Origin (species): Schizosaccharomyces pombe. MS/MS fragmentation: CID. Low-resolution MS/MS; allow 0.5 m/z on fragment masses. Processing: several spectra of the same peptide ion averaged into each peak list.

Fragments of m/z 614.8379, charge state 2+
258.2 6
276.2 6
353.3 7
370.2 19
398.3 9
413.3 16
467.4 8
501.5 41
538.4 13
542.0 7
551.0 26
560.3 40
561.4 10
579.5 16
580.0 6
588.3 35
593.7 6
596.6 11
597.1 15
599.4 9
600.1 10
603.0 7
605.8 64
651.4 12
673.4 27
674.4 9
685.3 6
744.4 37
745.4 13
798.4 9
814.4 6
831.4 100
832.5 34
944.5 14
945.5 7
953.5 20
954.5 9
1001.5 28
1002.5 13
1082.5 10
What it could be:
#1 AGVGLSALFHEK - high
Share of listed intensity explained: 81%
Backbone bonds with an ion: 11 of 11
Order not shown by the fragments: none
Peak annotations:
y2-18 258.2
y2 276.2
a5 370.2
b5 398.3
y3 413.3
y9^2+ 501.5
y10^2+ 551.0
y4 560.3
y4 13C 561.4
y11^2+ 579.5
precursor-18^2+ 605.8
b8-18 651.4
y5 673.4
y5 13C 674.4
y6 744.4
y6 13C 745.4
b9-18 798.4
y7-17 814.4
y7 831.4
y7 13C 832.5
y8 944.5
y8 13C 945.5
b10 953.5
b10 13C 954.5
y9 1001.5
y9 13C 1002.5
b11 1082.5